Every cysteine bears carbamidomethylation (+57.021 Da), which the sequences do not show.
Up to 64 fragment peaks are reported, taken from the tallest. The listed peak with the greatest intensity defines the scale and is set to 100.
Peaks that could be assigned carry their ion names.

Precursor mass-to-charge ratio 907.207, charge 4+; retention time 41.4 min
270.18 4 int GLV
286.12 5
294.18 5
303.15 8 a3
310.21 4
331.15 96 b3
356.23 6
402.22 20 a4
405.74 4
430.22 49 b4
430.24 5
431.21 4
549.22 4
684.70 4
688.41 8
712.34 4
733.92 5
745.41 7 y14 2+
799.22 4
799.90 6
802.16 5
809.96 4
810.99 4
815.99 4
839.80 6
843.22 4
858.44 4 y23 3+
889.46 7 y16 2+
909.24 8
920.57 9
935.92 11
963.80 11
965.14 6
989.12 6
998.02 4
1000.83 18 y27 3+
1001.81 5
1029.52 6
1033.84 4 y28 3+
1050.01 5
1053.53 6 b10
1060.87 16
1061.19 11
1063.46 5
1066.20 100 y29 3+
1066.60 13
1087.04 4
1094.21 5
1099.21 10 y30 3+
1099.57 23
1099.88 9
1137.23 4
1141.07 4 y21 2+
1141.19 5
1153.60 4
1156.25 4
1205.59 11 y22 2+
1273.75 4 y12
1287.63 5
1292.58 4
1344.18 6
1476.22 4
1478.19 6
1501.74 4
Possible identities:
#1 CGLVPVLAENYETEGTDCKDTPEKGYLAVAVVK (0.90)
Formula: C158H253N39O54S2
Share of listed intensity explained: 54%
Cleavages seen: 10 of 32
Precursor neutral mass: 3624.799 Da
Order not fixed by the main ion series: C1-L3, L7-N10, T13-D17, C18-K19, D20-T21, P22-K33

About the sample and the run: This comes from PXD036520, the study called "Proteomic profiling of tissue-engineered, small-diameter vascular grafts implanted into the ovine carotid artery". The sample was obtained from Ovis aries. Peptides were produced with trypsin as the protease. Mass spectrometer: timsTOF Pro.